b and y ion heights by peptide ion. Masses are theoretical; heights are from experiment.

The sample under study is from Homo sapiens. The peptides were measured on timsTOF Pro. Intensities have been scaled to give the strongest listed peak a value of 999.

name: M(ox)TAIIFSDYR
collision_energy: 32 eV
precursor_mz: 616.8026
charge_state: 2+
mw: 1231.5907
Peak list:
Mz 249.090 intensity 579 label b2+
Mz 320.127 intensity 637 label b3+
Mz 338.182 intensity 561 label y2+
Mz 433.212 intensity 222 label b4+
Mz 540.241 intensity 240 label y4+
Mz 546.296 intensity 140 label b5+
Mz 687.310 intensity 193 label y5+
Mz 693.364 intensity 240 label b6+
Mz 800.394 intensity 999 label y6+
Mz 913.478 intensity 345 label y7+
Mz 984.515 intensity 391 label y8+
Mz 1085.563 intensity 146 label y9+

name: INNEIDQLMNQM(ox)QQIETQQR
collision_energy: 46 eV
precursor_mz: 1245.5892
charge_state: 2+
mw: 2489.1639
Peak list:
Mz 303.178 intensity 360 label y2+
Mz 431.236 intensity 685 label y3+
Mz 471.220 intensity 593 label b4+
Mz 532.284 intensity 999 label y4+
Mz 584.304 intensity 534 label b5+
Mz 661.326 intensity 685 label y5+
Mz 699.331 intensity 244 label b6+
Mz 774.410 intensity 325 label y6+
Mz 827.389 intensity 232 label b7+
Mz 902.469 intensity 128 label y7+
Mz 940.473 intensity 279 label b8+
Mz 1071.514 intensity 325 label b9+
Mz 1305.622 intensity 476 label y10+
Mz 1460.651 intensity 267 label b12+
Mz 1550.705 intensity 685 label y12+

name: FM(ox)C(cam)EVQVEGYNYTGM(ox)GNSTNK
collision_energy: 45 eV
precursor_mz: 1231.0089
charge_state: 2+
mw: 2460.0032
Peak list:
Mz 295.111 intensity 802 label b2+
Mz 362.203 intensity 776 label y3+
Mz 449.235 intensity 315 label y4+
Mz 455.142 intensity 618 label b3+
Mz 563.278 intensity 329 label y5+
Mz 584.184 intensity 907 label b4+
Mz 620.300 intensity 999 label y6+
Mz 683.253 intensity 670 label b5+
Mz 767.335 intensity 710 label y7+
Mz 811.311 intensity 710 label b6+
Mz 824.357 intensity 894 label y8+
Mz 910.380 intensity 329 label b7+
Mz 925.404 intensity 447 label y9+
Mz 1039.422 intensity 486 label b8+
Mz 1088.468 intensity 631 label y10+
Mz 1096.444 intensity 776 label b9+
Mz 1202.511 intensity 131 label y11+
Mz 1259.507 intensity 723 label b10+
Mz 1422.595 intensity 710 label y13+
Mz 1536.613 intensity 394 label b12+
Mz 1551.638 intensity 276 label y14+
Mz 1650.706 intensity 973 label y15+
Mz 1694.682 intensity 289 label b14+

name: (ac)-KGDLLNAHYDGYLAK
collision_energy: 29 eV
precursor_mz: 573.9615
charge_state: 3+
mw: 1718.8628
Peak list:
Mz 228.134 intensity 282 label b2+
Mz 343.161 intensity 229 label b3+
Mz 585.283 intensity 143 label b10++
Mz 632.820 intensity 779 label y11++
Mz 666.346 intensity 53 label y6+
Mz 689.362 intensity 469 label y12++
Mz 695.325 intensity 277 label b12++
Mz 746.875 intensity 999 label y13++
Mz 751.867 intensity 469 label b13++
Mz 787.386 intensity 368 label b14++
Mz 966.468 intensity 53 label y8+

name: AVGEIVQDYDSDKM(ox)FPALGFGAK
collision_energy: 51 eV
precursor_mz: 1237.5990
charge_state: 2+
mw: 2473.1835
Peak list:
Mz 470.261 intensity 999 label b5+
Mz 479.261 intensity 370 label y5+
Mz 569.329 intensity 517 label b6+
Mz 592.345 intensity 382 label y6+
Mz 663.382 intensity 550 label y7+
Mz 697.388 intensity 763 label b7+
Mz 760.435 intensity 415 label y8+
Mz 812.415 intensity 483 label b8+
Mz 1090.505 intensity 135 label b10+
Mz 1182.634 intensity 236 label y11+
Mz 1384.693 intensity 123 label y13+

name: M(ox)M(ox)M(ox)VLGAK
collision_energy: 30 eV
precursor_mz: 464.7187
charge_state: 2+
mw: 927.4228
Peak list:
Mz 218.150 intensity 260 label y2+
Mz 275.171 intensity 415 label y3+
Mz 295.078 intensity 120 label b2+
Mz 388.255 intensity 874 label y4+
Mz 442.113 intensity 380 label b3+
Mz 487.324 intensity 999 label y5+
Mz 541.182 intensity 694 label b4+
Mz 634.359 intensity 575 label y6+
Mz 654.266 intensity 230 label b5+
Mz 711.287 intensity 135 label b6+
Mz 781.395 intensity 220 label y7+

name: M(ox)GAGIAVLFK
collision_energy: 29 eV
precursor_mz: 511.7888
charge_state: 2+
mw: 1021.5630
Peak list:
Mz 205.064 intensity 472 label b2+
Mz 276.101 intensity 314 label b3+
Mz 294.181 intensity 426 label y2+
Mz 333.123 intensity 518 label b4+
Mz 407.265 intensity 805 label y3+
Mz 446.207 intensity 786 label b5+
Mz 506.334 intensity 259 label y4+
Mz 517.244 intensity 398 label b6+
Mz 577.371 intensity 999 label y5+
Mz 616.312 intensity 453 label b7+
Mz 690.455 intensity 407 label y6+
Mz 747.476 intensity 574 label y7+
Mz 818.513 intensity 860 label y8+
Mz 875.535 intensity 268 label y9+